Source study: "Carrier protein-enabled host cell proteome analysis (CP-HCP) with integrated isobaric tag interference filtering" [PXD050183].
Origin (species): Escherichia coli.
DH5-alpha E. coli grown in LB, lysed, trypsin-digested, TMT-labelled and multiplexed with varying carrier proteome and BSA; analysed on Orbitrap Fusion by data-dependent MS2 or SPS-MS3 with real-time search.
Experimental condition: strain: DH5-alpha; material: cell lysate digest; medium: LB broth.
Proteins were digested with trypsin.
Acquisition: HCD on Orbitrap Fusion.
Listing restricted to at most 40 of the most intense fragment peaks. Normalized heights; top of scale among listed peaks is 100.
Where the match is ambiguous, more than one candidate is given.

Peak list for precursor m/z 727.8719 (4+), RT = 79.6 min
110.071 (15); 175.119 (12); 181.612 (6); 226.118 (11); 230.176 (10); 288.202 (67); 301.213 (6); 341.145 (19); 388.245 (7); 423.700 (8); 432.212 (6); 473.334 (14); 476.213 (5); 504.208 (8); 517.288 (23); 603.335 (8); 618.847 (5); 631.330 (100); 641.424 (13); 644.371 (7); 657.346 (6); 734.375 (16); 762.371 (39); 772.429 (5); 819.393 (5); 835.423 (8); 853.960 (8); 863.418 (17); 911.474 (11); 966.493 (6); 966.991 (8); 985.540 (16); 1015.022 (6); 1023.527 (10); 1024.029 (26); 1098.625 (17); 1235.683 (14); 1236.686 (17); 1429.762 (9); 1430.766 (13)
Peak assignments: {"y1": 175.12, "y2": 288.20, "y5": 644.37, "y8": 985.54, "y9": 1098.63, "y10": 1235.68, "y12": 1429.76, "y17++": 1023.53, "b4": 631.33, "b5": 762.37, "b6": 863.42, "y16-NH3++": 966.49, "y17-NH3++": 1015.02, "int. PQ": 226.12, "int. PQD": 341.15, "int. PQDY": 504.21, "immonium H": 110.07, "y16-NH3++ iso1": 966.99, "y10 iso1": 1236.69, "y12 iso1": 1430.77}
Plausible peptides: {"[+229.1629]-ASENMTPQDYIGHHLNNLQLDLR": "high, 99%"}
Elemental formula: C122[13C]4H199N36[15N]O40S; Share of listed intensity explained: 67%; Backbone bonds with an ion: 10 of 22; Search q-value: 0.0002; From protein: ATP synthase subunit a (atpB, P0AB99); Residues: 2-24; Protein's organism: Escherichia coli; Observed mass: 2907.458 Da; Order not shown by the fragments: A1-N4, P7-I11, G12-H13, N16-L18, Q19-D21